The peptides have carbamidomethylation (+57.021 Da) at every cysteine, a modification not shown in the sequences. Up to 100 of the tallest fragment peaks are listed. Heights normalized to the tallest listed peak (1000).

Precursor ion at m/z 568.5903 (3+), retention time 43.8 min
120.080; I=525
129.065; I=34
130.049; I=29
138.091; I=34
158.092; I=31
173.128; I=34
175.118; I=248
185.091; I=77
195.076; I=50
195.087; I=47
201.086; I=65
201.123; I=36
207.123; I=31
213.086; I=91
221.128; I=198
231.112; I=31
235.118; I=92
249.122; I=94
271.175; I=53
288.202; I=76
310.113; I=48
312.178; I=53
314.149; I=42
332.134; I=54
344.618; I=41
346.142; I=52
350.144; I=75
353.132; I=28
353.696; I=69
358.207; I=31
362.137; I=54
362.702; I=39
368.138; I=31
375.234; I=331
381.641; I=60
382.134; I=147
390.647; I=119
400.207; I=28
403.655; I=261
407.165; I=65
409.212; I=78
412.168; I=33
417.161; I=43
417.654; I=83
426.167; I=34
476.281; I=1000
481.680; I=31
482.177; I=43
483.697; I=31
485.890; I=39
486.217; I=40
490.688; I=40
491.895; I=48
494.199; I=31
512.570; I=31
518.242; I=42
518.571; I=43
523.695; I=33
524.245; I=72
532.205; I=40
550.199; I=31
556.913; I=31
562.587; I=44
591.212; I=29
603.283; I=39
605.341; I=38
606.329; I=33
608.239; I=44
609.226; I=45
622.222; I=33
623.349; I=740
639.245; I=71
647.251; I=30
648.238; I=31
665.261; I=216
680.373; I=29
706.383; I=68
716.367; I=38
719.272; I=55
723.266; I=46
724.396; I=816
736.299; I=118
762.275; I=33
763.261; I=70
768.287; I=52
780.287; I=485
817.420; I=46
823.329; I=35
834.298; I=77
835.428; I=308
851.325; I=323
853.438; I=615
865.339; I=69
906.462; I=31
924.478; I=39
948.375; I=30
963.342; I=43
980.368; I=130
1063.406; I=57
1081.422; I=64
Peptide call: DPHGDSNGAETFTSIR
ID confidence: confident, 99%
Competing matches: none found
Modifications: none
Cleavages seen: 13 of 15
Taxon: Nitrososphaera viennensis
Assignments: 120.080 immonium F | 129.065 int. GA | 158.092 y1-NH3 | 173.128 int. SI-CO | 175.118 y1 | 185.091 a2 | 195.076 b2-H2O | 195.087 int. HG | 201.086 int. AE | 201.123 int. SI | 207.123 int. PH-CO | 213.086 b2 | 221.128 int. TF-CO | 231.112 int. TF-H2O | 235.118 int. PH | 249.122 int. TF | 271.175 y2-NH3 | 288.202 y2 | 310.113 int. HGD | 312.178 y5^2 | 332.134 b3-H2O | 350.144 b3 | 353.132 b7-H2O^2 | 353.696 y6-H2O^2 | 358.207 y3-NH3 | 362.137 b7^2 | 362.702 y6^2 | 375.234 y3 | 381.641 b8-H2O^2 | 382.134 b8-NH3^2 | 390.647 b8^2 | 407.165 b4 | 417.161 b9-H2O^2 | 417.654 b9-NH3^2 | 426.167 b9^2 | 476.281 y4 | 481.680 b10-H2O^2 | 482.177 b10-NH3^2 | 490.688 b10^2 | 494.199 int. PHGDS | 532.205 b11-H2O^2 | 562.587 prec-H2O^3 | 591.212 b6-H2O | 605.341 y5-H2O | 608.239 int. PHGDSN | 609.226 b6 | 623.349 y5 | 706.383 y6-H2O | 723.266 b7 | 724.396 y6 | 762.275 b8-H2O | 763.261 b8-NH3 | 780.287 b8 | 823.329 a9 | 834.298 b9-NH3 | 835.428 y7-H2O | 851.325 b9 | 853.438 y7 | 906.462 y8-H2O | 924.478 y8 | 963.342 b10-NH3 | 980.368 b10 | 1063.406 b11-H2O | 1081.422 b11

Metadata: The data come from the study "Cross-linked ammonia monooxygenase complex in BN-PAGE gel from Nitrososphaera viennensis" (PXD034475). Biological source: Nitrososphaera viennensis EN76. The sample: strain: EN76; material: membrane protein complex (ammonia monooxygenase band); treatment: DSSO cross-linking; medium: freshwater medium with ammonium chloride and pyruvate, continuous culture; extract: DDM membrane extract, BN-PAGE band 7. Digest: trypsin. Measured on Q Exactive HF (HCD).